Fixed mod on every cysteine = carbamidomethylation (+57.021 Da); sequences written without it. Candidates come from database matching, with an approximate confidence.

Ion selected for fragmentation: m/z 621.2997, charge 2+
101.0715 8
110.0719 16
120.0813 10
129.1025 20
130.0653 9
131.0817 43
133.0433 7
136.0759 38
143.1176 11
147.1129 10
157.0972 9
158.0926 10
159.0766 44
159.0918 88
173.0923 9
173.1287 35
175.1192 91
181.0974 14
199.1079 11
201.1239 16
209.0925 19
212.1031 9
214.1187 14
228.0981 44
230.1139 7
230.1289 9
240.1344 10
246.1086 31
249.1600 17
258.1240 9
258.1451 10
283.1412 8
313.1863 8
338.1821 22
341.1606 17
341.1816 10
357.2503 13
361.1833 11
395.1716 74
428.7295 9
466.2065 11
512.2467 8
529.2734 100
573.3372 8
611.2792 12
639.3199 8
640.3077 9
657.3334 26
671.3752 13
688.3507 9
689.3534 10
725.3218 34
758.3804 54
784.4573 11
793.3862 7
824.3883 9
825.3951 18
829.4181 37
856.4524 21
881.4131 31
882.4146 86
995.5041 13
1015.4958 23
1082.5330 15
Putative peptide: EPWATQPAADR - very high, 99%
PTMs: none; Calculated mass: 1240.5836 Da; Error: +1.0 ppm; Backbone bonds with an ion: 7 of 10; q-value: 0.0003; Neutral mass: 1240.585 Da; Residues the ladder does not order: E1-P2, P7-A8, A9-D10
Ion assignments: y1+ = 175.1192; y3+ = 361.1833; y5+ = 529.2734; y6+ = 657.3334; y7+ = 758.3804; y8+ = 829.4181; y9+ = 1015.4958; b8+ = 881.4131; y1-NH3+ = 158.0926; y5-NH3+ = 512.2467; y6-H2O+ = 639.3199; y6-NH3+ = 640.3077; b2-H2O+ = 209.0925; b3-H2O+ = 395.1716; b4-H2O+ = 466.2065; a2+ = 199.1079; int. AT = 173.0923; int. TQ-H2O = 212.1031; int. TQ = 230.1139; int. WA-CO = 230.1289; int. PAA = 240.1344; int. WA = 258.1240; Q immonium = 101.0715; W immonium = 159.0918

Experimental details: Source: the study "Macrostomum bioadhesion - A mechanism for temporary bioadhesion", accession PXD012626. Source organism: Macrostomum lignano. Sample details: strain: DV1; material: tail tissue; extract: deglycosylated. For digestion, trypsin was used. The mass spectrometer used was Q Exactive, with HCD as the fragmentation method.